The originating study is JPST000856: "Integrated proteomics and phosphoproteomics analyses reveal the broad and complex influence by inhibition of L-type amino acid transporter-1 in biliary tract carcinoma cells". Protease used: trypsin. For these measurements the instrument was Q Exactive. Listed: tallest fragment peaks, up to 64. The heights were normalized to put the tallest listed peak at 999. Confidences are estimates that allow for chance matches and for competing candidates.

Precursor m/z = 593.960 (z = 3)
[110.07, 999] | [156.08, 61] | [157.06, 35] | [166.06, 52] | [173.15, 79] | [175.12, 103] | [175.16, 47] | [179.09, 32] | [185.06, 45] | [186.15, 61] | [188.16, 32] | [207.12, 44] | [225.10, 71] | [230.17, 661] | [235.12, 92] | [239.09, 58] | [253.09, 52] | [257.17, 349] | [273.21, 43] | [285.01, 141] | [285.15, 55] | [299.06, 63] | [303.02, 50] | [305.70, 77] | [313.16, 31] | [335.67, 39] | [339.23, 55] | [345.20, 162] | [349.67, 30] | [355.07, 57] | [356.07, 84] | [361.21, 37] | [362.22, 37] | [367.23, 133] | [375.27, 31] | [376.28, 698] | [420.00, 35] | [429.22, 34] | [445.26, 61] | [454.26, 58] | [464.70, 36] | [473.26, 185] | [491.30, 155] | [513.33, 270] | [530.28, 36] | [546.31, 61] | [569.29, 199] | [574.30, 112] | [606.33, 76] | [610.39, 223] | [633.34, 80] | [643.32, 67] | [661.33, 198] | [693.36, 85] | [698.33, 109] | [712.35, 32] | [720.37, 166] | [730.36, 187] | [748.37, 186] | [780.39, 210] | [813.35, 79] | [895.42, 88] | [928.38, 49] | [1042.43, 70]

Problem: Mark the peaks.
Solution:
* 110.07 = imm. H
* 207.12 = int(PH-CO)
* 230.17 = whole tag
* 235.12 = int(PH)
* 257.17 = y2++
* 285.15 = b3++
* 305.70 = y3++
* 339.23 = a1
* 349.67 = b4++
* 361.21 = y4-NH3++
* 367.23 = b1
* 376.28 = y1
* 454.26 = b2
* 464.70 = b6++
* 513.33 = y2
* 569.29 = b3
* 610.39 = y3
* 698.33 = b4
* 813.35 = b5
* 928.38 = b6
* 1042.43 = b8

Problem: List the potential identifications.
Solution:
- [TMT6plex]-HSDEN[Deamidated]DGGQPHK[TMT6plex] (confident, 98%)
Looks chimeric with: [TMT6plex]-DQTSSHNSSDDK[TMT6plex] (3+, m/z 593.62): b2 473.26, y2 491.30, b3 574.30, y3 606.33, b4 661.33, y4 693.36, b5 748.37, y5 780.39